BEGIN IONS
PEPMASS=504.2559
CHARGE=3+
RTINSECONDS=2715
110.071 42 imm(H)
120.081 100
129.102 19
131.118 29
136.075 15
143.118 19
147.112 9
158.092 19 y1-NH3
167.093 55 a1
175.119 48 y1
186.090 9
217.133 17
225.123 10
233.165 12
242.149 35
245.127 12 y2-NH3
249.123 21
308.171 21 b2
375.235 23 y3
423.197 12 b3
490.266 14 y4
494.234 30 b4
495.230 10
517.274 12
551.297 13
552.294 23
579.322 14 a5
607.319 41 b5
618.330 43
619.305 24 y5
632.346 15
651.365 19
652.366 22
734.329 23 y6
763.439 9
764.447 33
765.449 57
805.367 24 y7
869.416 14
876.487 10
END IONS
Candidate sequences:
1. (cam)-HLDALVADEDLSR, tentative
2. H(cam)LDALVADEDLSR, doubtful
Precursor neutral mass: 1509.746 Da

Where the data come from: Sample organism: Escherichia coli. Proteins were proteolysed with trypsin. Spectra were recorded on Q Exactive using HCD fragmentation.